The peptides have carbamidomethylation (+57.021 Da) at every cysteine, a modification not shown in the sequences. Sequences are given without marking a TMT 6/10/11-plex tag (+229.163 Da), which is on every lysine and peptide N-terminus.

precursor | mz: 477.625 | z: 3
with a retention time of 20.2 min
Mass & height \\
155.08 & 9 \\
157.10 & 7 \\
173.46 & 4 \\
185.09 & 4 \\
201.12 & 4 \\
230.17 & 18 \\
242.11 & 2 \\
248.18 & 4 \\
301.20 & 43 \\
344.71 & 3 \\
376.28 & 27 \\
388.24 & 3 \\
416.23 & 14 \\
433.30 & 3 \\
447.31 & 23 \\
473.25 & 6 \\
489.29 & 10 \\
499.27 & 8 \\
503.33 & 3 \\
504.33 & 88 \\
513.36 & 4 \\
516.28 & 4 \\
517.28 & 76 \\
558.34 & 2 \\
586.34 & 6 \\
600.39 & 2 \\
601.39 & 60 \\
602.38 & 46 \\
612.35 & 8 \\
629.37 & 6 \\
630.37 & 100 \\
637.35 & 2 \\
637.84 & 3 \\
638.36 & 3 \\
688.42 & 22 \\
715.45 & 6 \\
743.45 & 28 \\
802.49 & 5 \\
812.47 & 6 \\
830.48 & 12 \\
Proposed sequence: GETIISPGAK
Est. probability: 0.99
Elemental formula: C58[13C]8H113N13[15N]2O19; Theoretical neutral mass: 1429.8546 Da; Matched intensity: 85%; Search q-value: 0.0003; Measured neutral mass: 1429.853 Da; Order not shown by the fragments: G1-E2
What each peak is: {"155.08": "internal-PG", "157.10": "internal-SP-CO", "185.09": "internal-SP", "201.12": "internal-IS", "230.17": "whole tag", "242.11": "internal-SPG", "301.20": "y4²⁺", "344.71": "y5²⁺", "376.28": "y1", "388.24": "a2", "416.23": "b2", "447.31": "y2", "489.29": "a3", "499.27": "b3-H2O", "504.33": "y3", "517.28": "b3", "601.39": "y4", "612.35": "b4-H2O", "630.37": "b4", "688.42": "y5", "715.45": "a5", "743.45": "b5", "802.49": "a6", "812.47": "b6-H2O", "830.48": "b6"}

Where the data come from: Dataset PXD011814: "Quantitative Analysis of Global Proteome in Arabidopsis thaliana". The sample under study is from Arabidopsis thaliana. Conditions of this sample: material: seedling. The enzyme used for digestion was trypsin. Spectra were recorded on Q Exactive using HCD fragmentation.